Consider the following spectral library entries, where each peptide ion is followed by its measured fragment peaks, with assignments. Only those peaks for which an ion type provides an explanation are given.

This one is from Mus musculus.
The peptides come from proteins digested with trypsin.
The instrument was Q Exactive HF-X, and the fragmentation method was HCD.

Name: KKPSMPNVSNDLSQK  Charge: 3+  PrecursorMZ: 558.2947
129.1024 100 b2++
147.1129 32 y1+
201.1231 10 int(LS)
212.1032 29 int(PN)
257.1974 11 b2+
311.1713 10 int(PNV)
316.1321 13 int(PSM)
362.2034 26 y3+
383.6991 10 b7-NH3++
392.2127 18 b7++
441.7487 7 b8++
475.2890 17 y4+
572.3220 25 b5+
704.3576 31 y6+
783.4174 29 b7+
791.3889 76 y7+
890.4587 16 y8+
1004.5009 10 y9+
1084.5277 4 y10-NH3+
1101.5524 8 y10+
ID confidence: 0.99

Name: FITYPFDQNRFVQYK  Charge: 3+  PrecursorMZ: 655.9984
136.0756 53 imm(Y)
147.1128 33 y1+
233.1648 100 a2+
310.1754 22 y2+
344.1976 15 b3-H2O+
421.2069 9 y3-NH3+
721.3644 93 y11++
853.4157 24 y13++
1082.5735 10 y8+
1197.5917 6 y9+
1344.6686 6 y10+
1441.7238 16 y11+
ID confidence: 0.99

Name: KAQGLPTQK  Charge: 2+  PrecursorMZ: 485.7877
70.0659 11 imm(P)
84.0451 12 imm(Q-NH3)
84.0815 64 imm(K-NH3)
86.0972 8 imm(L/I)
101.0716 13 imm(Q)
129.1026 100 y1-H2O+
130.0868 16 y1-NH3+
147.1129 25 y1+
200.1400 5 b2+
257.1618 5 y2-H2O+
258.1438 10 y2-NH3+
275.1719 5 y2+
327.1687 4 int(PTQ)
328.2010 3 b3+
473.2730 15 y4+
643.3761 6 y6+
678.3983 2 b7-H2O+
696.4092 4 b7+
754.4091 5 y7-NH3+
771.4426 3 y7+
825.4536 2 y8-NH3+
842.4727 8 y8+
ID confidence: 0.99

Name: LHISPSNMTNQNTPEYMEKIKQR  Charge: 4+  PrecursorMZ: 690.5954
251.1501 82 b2+
254.1133 53 int(SPS-H2O)
272.1237 25 int(SPS)
303.1783 12 y2+
364.2340 40 b3+
431.2717 21 y3+
451.2674 29 b4+
544.3591 14 y4+
548.3076 25 y8++
661.3505 100 y10++
711.8732 40 y11++
749.3929 88 b7+
768.8908 48 y12++
824.4124 36 y13-NH3++
880.4321 40 b8+
881.4326 49 y14-NH3++
889.9445 43 y14++
981.4789 32 b9+
1095.5936 19 y8+
1321.6956 47 y10+
1422.7332 7 y11+
ID confidence: 0.99